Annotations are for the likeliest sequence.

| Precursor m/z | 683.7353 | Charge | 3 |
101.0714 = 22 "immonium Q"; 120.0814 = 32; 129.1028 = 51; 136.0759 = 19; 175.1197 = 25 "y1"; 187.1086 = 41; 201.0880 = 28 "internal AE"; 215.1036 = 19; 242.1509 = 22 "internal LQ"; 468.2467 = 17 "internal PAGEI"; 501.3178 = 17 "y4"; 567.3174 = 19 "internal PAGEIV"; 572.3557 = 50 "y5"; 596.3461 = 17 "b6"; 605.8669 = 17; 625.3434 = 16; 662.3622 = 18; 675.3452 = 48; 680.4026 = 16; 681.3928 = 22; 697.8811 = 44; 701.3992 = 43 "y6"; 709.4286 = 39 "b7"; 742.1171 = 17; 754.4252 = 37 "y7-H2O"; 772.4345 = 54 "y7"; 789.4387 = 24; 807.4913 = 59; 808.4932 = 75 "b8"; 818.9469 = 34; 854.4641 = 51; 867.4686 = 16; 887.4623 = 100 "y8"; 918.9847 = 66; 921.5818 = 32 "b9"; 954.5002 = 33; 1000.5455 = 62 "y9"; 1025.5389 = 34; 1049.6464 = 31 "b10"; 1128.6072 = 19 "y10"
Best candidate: KLPAGEIVLQLDAEANVLR, probability 99%
Chemical formula: C91H157N25O28
Error: +10.3 ppm
Bonds covered: 11 of 18
Protein match: Beta sliding clamp (dnaN, Q72G58)
Species: Nitratidesulfovibrio vulgaris
Observed mass: 2048.184 Da
Residues the ladder does not order: K1-E6, N16-L18

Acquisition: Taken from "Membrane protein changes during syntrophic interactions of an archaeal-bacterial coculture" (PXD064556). The study's record names Nitratidesulfovibrio vulgaris str. Hildenborough and Methanococcus maripaludis S2. Experimental condition: material: whole cells; medium: CCMA medium, anaerobic, 37 °C; time: stationary phase. The enzyme used for digestion was trypsin. Instrument used: Orbitrap Exploris 480. Fragmentation used: HCD.